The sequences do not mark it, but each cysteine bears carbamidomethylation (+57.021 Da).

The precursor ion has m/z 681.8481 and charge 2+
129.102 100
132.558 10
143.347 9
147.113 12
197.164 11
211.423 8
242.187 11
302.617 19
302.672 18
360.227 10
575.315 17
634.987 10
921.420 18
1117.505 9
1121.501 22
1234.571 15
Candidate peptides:
- KLAESSGDSGANVK (99%)
Theoretical neutral mass: 1361.6787 Da | Mass error: +2.2 ppm | Explained intensity: 72% | Bonds covered: 7 of 13 | Precursor neutral mass: 1361.682 Da | Order taken from the database: A3-E4, S5-D8, S9-A11
What each peak is:
129.102 100 y1-H2O+
132.558 10 ?
143.347 9 ?
147.113 12 y1+
197.164 11 ?
211.423 8 ?
242.187 11 b2+
302.617 19 ?
302.672 18 ?
360.227 10 y3+
575.315 17 y6+
634.987 10 ?
921.420 18 y10+
1117.505 9 b12+
1121.501 22 y12+
1234.571 15 y13+

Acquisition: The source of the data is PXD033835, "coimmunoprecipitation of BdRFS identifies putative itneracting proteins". The material is from Brachypodium distachyon. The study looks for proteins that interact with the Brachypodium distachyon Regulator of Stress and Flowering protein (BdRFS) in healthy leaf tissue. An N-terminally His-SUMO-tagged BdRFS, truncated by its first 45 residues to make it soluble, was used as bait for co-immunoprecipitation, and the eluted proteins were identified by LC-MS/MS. Recorded for this sample: material: leaf; health: healthy; extract: co-immunoprecipitation eluate, in-gel trypsin digest. Protease used: trypsin. The mass spectrometer used was Q Exactive HF, with HCD as the fragmentation method.